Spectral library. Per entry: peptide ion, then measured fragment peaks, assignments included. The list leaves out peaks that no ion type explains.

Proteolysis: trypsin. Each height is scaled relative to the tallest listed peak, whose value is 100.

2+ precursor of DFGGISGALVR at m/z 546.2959
[120.081, 25] = imm(F), [175.118, 15] = y(1), [185.130, 2] = internal AL
[201.123, 2] = internal IS, [228.134, 2] = internal GGI, [235.107, 96] = a(2)
[257.161, 2] = y(2)-NH3, [262.118, 3] = internal FGG, [263.103, 20] = b(2)
[274.186, 2] = y(2), [315.165, 2] = internal GGIS, [320.123, 13] = b(3)
[329.181, 2] = internal ISGA, [349.150, 3] = a(4), [377.145, 26] = b(4)
[515.328, 22] = y(5), [602.361, 89] = y(6), [715.445, 15] = y(7)
[772.466, 21] = y(8), [829.488, 100] = y(9)
Match confidence: almost certain

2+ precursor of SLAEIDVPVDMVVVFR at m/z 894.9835
[120.081, 9] = imm(F), [173.128, 11] = a(2), [175.118, 7] = y(1)
[197.128, 3] = internal VP, [201.086, 14] = internal AE, [201.123, 20] = b(2)
[215.138, 4] = internal EI-CO, [229.117, 3] = internal ID, [243.133, 3] = internal EI
[254.148, 3] = b(3)-H2O, [272.159, 14] = b(3), [312.154, 4] = internal DVP
[314.170, 7] = internal LAE, [322.186, 3] = y(2), [358.159, 3] = internal EID
[373.207, 4] = a(4), [383.191, 6] = b(4)-H2O, [401.202, 18] = b(4)
[421.254, 4] = y(3), [429.197, 7] = internal AEID, [496.274, 4] = b(5)-H2O
[520.323, 3] = y(4), [542.261, 3] = internal PVDMV, [629.312, 7] = b(6)
[750.431, 10] = y(6), [1061.577, 100] = y(9), [1160.645, 16] = y(10)
[1275.673, 30] = y(11), [1388.761, 10] = y(12)
Match confidence: almost certain

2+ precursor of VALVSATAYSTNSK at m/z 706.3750
[129.102, 11] = y(1)-H2O, [136.075, 8] = imm(Y), [143.118, 18] = a(2)
[147.113, 6] = y(1), [171.113, 52] = b(2), [185.128, 7] = internal AL
[185.165, 21] = internal LV-CO, [187.107, 6] = internal VS, [213.160, 6] = internal LV
[234.144, 5] = y(2), [240.134, 9] = internal VSA-H2O, [258.144, 5] = internal VSA
[284.196, 68] = b(3), [331.161, 7] = y(3)-NH3, [348.187, 11] = y(3)
[355.270, 10] = a(4), [383.265, 5] = b(4), [449.233, 13] = y(4)
[536.267, 28] = y(5), [699.330, 28] = y(6), [770.367, 22] = y(7)
[871.412, 32] = y(8), [942.450, 23] = y(9), [1011.474, 12] = y(10)-H2O
[1012.462, 7] = y(10)-NH3, [1029.483, 100] = y(10), [1128.550, 30] = y(11)
[1241.632, 7] = y(12)
Match confidence: almost certain

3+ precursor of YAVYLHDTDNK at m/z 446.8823
[110.071, 16] = imm(H), [129.102, 21] = y(1)-H2O, [130.086, 7] = y(1)-NH3
[136.076, 100] = imm(Y), [147.113, 12] = y(1), [207.113, 24] = a(2)
[235.107, 7] = b(2), [261.156, 15] = y(2), [365.161, 9] = y(6)^2
[469.168, 7] = internal HDTD, [503.234, 6] = y(8)^2, [592.255, 8] = y(5)
[729.316, 11] = y(6)
Match confidence: almost certain